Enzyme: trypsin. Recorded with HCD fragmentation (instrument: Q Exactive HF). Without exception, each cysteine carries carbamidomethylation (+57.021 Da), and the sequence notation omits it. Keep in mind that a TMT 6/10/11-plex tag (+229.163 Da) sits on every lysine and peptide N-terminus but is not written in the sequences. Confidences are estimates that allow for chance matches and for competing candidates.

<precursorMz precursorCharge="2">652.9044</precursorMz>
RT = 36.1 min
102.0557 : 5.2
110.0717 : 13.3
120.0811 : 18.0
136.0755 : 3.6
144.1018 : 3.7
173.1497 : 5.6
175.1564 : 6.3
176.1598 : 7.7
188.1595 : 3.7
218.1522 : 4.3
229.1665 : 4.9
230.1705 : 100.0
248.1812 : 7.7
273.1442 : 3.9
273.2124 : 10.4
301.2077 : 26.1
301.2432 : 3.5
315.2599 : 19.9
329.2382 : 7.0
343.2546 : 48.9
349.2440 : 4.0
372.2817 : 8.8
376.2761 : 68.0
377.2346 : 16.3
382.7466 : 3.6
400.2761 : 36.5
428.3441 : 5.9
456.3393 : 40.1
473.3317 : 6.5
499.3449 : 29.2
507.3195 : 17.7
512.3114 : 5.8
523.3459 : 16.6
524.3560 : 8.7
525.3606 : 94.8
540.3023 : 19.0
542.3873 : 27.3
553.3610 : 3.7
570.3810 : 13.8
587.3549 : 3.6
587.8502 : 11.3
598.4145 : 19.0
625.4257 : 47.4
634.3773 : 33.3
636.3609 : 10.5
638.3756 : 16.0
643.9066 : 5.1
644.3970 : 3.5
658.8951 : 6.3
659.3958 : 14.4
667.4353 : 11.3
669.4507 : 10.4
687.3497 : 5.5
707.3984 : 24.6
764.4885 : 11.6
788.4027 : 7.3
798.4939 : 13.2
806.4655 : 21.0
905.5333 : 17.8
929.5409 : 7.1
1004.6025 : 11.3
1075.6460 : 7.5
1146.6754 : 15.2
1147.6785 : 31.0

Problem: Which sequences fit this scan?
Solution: AVVVAEMK (near certain, 99%)

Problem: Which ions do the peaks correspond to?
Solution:
| m/z | ion |
|---|---|
| 102.0557 | Imm-E |
| 230.1705 | whole tag |
| 273.2124 | a1 |
| 301.2077 | b1 |
| 372.2817 | a2 |
| 376.2761 | y1 |
| 400.2761 | b2 |
| 499.3449 | b3 |
| 507.3195 | y2 |
| 598.4145 | b4 |
| 636.3609 | y3 |
| 643.9066 | precursor-H2O++ |
| 644.3970 | precursor-NH3++ |
| 669.4507 | b5 |
| 707.3984 | y4 |
| 798.4939 | b6 |
| 806.4655 | y5 |
| 905.5333 | y6 |
| 929.5409 | b7 |
| 1004.6025 | y7 |

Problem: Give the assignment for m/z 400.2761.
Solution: Assignment for m/z 400.2761: b2, i.e. the first 2 residues (AV), charge 1+.